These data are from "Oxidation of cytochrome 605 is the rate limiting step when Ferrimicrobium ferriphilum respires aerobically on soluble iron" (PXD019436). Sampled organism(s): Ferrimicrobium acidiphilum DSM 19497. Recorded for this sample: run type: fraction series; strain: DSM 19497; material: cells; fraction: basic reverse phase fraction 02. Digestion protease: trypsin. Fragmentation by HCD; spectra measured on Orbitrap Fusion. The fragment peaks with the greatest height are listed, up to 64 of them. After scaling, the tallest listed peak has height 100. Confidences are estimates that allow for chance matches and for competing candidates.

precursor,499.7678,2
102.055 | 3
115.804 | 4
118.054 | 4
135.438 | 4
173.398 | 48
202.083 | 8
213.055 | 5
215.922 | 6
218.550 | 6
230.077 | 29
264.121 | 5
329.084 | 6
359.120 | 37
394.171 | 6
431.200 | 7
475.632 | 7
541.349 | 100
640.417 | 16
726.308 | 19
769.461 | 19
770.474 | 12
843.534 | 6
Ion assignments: y5 541.349; b3 359.120; b2 230.077; y7 769.461; y6 640.417; a2 202.083; immonium E 102.055
Possible identities:
  NDEVPAVVR, good, 90%
Mass error: +1.8 ppm
Explained intensity: 59%
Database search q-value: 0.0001
Protein match: Magnesium-chelatase 38 kDa subunit (bchI1, A0A0D8FSZ9)
Location: 324-332
Protein's organism: Ferrimicrobium acidiphilum